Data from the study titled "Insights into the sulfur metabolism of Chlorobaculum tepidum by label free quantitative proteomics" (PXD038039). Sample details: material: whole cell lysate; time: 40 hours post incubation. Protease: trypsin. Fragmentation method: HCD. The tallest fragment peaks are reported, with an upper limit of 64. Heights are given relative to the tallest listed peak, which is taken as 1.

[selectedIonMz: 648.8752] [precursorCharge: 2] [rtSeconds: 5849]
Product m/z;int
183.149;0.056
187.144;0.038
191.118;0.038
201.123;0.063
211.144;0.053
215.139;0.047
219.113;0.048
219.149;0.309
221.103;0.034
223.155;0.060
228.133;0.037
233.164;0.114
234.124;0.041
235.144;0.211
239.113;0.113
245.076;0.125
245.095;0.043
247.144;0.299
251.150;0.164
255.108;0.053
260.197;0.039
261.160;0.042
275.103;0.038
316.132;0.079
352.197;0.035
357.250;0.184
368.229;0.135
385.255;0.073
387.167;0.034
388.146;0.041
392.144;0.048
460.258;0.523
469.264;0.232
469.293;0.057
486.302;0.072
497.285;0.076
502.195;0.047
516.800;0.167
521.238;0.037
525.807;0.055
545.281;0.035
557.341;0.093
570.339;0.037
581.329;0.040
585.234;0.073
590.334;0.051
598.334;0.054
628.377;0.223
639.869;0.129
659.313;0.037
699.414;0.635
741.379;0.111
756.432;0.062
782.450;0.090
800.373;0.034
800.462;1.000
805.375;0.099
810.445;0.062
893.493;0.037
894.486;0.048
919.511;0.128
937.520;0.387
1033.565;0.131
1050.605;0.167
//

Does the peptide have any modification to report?
No modifications to list.

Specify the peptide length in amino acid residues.
Residue count: 12.

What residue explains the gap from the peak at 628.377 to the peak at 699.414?
The observed gap, 71.037, agrees with the residue mass of alanine (A), 71.037.

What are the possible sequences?
VFLHTAAATPLR (confidence 0.99)

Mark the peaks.
183.149	int. PL-CO
211.144	int. PL
219.149	a_2
221.103	int. HT-H2O
223.155	int. LH-CO
233.164	int. FL-CO
239.113	int. HT
247.144	b_2
251.150	int. LH
261.160	int. FL
352.197	int. LHT
368.229	y_3-NH3
385.255	y_3
460.258	y_9-H2O++
469.264	y_9++
469.293	a_4
486.302	y_4
497.285	b_4
516.800	y_10-H2O++
525.807	y_10++
557.341	y_5
570.339	a_5
590.334	y_11-H2O++
598.334	b_5
628.377	y_6
639.869	precursor-H2O++
699.414	y_7
782.450	y_8-H2O
800.462	y_8
894.486	b_9-H2O
919.511	y_9-H2O
937.520	y_9
1050.605	y_10

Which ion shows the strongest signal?
m/z 800.462 is y_8: the last 8 residues (TAAATPLR), charge 1+.

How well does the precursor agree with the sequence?
Theoretical m/z = 648.8748, thus error = +0.6 ppm.